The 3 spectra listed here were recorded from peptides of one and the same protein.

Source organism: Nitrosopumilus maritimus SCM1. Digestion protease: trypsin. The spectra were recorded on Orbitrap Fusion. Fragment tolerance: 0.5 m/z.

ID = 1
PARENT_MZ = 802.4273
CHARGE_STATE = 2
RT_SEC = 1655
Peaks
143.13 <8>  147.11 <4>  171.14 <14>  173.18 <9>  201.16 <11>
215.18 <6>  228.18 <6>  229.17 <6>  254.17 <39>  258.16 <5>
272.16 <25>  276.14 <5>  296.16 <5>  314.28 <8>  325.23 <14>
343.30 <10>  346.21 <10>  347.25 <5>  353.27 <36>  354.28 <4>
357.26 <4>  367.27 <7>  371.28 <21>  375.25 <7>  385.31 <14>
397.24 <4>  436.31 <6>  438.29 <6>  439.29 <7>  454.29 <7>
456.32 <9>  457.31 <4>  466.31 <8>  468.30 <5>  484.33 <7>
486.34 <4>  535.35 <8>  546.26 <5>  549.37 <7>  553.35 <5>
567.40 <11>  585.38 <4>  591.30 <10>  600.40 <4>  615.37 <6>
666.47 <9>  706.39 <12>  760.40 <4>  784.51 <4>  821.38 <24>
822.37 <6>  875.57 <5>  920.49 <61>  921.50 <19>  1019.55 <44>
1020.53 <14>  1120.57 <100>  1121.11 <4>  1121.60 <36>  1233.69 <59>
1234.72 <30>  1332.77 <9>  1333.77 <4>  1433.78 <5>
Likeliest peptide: VATVITVVDDSEVEK
Estimated confidence: near certain
Could also be: none close
Fragment matches: {"y1 +K": 147.11, "y2 +E": 276.14, "y3 +V": 375.25, "y5 +SE": 591.30, "y6 +D": 706.39, "y7 +D": 821.38, "y8 +V": 920.49, "y9 +V": 1019.55, "y10 +T": 1120.57, "y11 +I": 1233.69, "y12 +V": 1332.77, "y13 +T": 1433.78, "b2 +VA": 171.14, "b3 +T": 272.16, "b4 +V": 371.28, "b5 +I": 484.33, "b6 +T": 585.38, "y2-H2O": 258.16, "y3-H2O": 357.26, "y4-H2O": 486.34, "b3-H2O": 254.17, "b4-H2O": 353.27, "b5-H2O": 466.31, "b6-H2O": 567.40, "b7-H2O": 666.47, "a2": 143.13, "a4": 343.30, "a5": 456.32, "y7+i": 822.37, "y8+i": 921.50, "y9+i": 1020.53, "y11+i": 1234.72, "y12+i": 1333.77}

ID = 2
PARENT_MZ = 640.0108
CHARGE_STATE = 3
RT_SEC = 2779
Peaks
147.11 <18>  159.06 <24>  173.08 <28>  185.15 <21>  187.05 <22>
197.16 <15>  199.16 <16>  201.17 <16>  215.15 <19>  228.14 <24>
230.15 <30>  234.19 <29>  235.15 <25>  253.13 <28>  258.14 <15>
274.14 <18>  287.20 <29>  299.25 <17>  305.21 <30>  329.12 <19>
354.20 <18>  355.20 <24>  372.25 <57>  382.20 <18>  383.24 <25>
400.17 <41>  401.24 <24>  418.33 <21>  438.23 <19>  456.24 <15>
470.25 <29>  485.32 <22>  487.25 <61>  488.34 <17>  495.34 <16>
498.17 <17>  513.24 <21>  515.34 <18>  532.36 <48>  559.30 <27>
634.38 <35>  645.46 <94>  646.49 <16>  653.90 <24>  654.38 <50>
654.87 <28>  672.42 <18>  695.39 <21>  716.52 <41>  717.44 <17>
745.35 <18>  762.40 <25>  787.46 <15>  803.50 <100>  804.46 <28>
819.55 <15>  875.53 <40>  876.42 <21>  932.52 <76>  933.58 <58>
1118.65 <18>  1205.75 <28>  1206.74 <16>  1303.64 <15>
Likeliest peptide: GGDGIITVSSVESALNIASK
Estimated confidence: near certain
Could also be: none close
Fragment matches: {"y1 +K": 147.11, "y2 +S": 234.19, "y3 +A": 305.21, "y4 +I": 418.33, "y5 +N": 532.36, "y6 +L": 645.46, "y7 +A": 716.52, "y8 +S": 803.50, "y9 +E": 932.52, "y11 +SV": 1118.65, "y12 +S": 1205.75, "b3 +GGD": 230.15, "b5 +GI": 400.17, "b6 +I": 513.24, "y5-NH3": 515.34, "b5-H2O": 382.20, "b6-H2O": 495.34, "b8-H2O": 695.39, "a5": 372.25, "b4 or y3-H2O": 287.20, "precursor-H2O³⁺": 634.38, "y6+i": 646.49, "y7+i": 717.44, "y8+i": 804.46, "y9+i": 933.58, "y12+i": 1206.74}

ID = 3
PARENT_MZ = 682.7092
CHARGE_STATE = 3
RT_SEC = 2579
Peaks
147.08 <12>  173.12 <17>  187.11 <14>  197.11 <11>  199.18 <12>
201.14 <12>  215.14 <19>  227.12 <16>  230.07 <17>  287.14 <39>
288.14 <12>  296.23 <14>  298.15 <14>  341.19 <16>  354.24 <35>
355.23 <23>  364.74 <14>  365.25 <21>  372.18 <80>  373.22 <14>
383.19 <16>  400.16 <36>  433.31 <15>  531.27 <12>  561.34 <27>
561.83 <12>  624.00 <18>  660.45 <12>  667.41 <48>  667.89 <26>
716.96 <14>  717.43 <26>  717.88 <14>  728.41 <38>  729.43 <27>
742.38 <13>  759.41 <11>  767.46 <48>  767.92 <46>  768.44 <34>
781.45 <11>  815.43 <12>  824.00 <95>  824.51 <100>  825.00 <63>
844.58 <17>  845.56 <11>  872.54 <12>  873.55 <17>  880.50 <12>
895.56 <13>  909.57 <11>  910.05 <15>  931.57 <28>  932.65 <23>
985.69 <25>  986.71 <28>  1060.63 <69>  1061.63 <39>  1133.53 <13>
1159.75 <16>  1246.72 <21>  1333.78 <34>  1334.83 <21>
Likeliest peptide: GGDGIITVSSVESALNIASKK
Estimated confidence: near certain
Could also be: none close
Fragment matches: {"y1 +K": 147.08, "y4 +ASK": 433.31, "y6 +NI": 660.45, "y8 +AL": 844.58, "y9 +S": 931.57, "y10 +E": 1060.63, "y10²⁺": 531.27, "y10³⁺": 354.24, "y11 +V": 1159.75, "y12 +S": 1246.72, "y12²⁺": 624.00, "y13 +S": 1333.78, "y13²⁺": 667.41, "y14²⁺ +V": 716.96, "y15²⁺ +T": 767.46, "y16²⁺ +I": 824.00, "y17²⁺ +I": 880.50, "b3 +GGD": 230.07, "b4 +G": 287.14, "b5 +I": 400.16, "a5": 372.18, "y8+i": 845.56, "y10+i": 1061.63, "y13+i": 1334.83}

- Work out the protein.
  Nitrogen regulatory protein P-II (Nmar_1523, A9A4W5).

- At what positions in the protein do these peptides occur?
  VATVITVVDDSEVEK (61-75), GGDGIITVSSVESALNIASK (89-108), GGDGIITVSSVESALNIASKK (89-109).

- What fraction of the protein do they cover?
  In residues: 36 of 115, or 31%.